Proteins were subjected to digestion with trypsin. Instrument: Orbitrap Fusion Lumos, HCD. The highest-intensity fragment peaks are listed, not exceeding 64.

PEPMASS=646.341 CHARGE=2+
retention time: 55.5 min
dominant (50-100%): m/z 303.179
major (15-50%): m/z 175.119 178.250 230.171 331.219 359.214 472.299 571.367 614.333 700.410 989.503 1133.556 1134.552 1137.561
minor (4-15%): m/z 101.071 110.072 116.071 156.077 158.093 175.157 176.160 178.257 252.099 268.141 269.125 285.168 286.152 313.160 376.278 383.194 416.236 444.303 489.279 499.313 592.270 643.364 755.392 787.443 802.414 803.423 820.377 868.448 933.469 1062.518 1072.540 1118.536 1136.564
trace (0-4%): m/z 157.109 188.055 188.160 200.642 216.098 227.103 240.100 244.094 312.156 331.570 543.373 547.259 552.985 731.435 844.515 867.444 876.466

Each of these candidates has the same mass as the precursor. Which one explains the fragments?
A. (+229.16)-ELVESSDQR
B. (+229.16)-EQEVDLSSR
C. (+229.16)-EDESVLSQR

Option A.

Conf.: very strong, 99%
Fragment assignments:
175.119: y1 +R
303.179: y2 +Q
592.270: y5 +SSD
820.377: y7 +VE
933.469: y8 +L
359.214: b1 +(+229.16)-E
472.299: b2 +L
571.367: b3 +V
700.410: b4 +E
787.443: b5 +S
989.503: b7 +SD
157.109: y1-H2O
158.093: y1-NH3
285.168: y2-H2O
286.152: y2-NH3
331.219: a1
444.303: a2
543.373: a3
216.098: int DQ-CO
244.094: int DQ
101.071: immonium Q
230.171: tag ion